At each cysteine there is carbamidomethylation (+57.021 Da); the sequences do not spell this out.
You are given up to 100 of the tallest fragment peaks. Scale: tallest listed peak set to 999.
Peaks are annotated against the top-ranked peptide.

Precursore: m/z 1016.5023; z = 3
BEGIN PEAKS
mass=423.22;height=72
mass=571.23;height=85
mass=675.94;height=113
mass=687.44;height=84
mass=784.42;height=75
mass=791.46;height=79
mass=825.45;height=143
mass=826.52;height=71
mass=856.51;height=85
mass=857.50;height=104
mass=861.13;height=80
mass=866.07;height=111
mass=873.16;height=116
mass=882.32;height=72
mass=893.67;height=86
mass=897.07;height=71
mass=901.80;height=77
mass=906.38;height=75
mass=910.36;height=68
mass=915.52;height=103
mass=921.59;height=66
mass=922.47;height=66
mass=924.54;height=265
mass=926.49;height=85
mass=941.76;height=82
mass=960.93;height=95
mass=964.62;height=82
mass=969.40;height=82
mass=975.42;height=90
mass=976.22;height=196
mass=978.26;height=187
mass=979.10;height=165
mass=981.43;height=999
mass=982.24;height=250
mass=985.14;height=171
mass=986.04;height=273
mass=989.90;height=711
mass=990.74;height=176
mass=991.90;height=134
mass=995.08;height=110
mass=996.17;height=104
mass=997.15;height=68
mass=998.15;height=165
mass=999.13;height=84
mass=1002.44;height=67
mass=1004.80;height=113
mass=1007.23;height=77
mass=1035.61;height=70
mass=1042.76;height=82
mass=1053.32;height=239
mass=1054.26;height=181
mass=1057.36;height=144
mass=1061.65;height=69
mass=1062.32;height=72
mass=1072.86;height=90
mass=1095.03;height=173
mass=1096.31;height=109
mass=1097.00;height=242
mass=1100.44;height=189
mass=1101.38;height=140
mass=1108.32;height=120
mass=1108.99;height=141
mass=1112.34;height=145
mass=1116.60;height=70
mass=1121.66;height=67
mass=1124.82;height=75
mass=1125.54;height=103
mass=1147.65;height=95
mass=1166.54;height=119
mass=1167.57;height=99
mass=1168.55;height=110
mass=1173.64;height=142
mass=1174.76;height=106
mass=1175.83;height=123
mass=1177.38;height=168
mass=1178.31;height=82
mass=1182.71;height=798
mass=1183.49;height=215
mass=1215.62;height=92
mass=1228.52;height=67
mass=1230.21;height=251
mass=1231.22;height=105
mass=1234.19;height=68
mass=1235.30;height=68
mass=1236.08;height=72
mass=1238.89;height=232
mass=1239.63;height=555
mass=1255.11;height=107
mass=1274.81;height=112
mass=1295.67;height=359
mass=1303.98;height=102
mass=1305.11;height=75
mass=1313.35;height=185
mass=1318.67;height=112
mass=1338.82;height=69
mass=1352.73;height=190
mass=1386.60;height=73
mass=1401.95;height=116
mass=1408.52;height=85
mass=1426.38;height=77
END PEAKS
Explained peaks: 423.22 y3, 571.23 b5, 825.45 y7, 826.52 y7 M+1, 856.51 b8, 901.80 y26^3, 998.15 b20^2, 1053.32 y9, 1054.26 y9 M+1, 1062.32 b21^2, 1096.31 y21^2, 1124.82 y22^2, 1166.54 y10, 1167.57 y10 M+1, 1177.38 b11 or b23^2, 1182.71 y23^2, 1235.30 b24^2, 1238.89 y24^2, 1295.67 y25^2, 1313.35 b26^2, 1386.60 b27^2, 1401.95 y27^2
Possible identities:
  MNVLLLN(deam)GSPHPSGAGYTALEVMDGVFEK (moderate)

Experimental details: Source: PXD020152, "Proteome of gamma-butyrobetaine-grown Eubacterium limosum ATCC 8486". The sample derives from Eubacterium limosum. Cells lysed (RIPA, urea/thiourea), TCA precipitated, reduced, alkylated, trypsin digested; online 2D LC (high-pH C18 in 8 fractions, then low-pH C18) on Orbitrap Fusion, data-dependent MS/MS. Sample conditions: strain: ATCC 8486; genome: CP019962.1; material: cells; treatment: gamma-butyrobetaine as growth substrate; dose: 50 mM; medium: defined anaerobic low salt medium. The protease here was trypsin. Data acquired on Orbitrap Fusion. The fragment scans are low resolution (about ±0.5 m/z).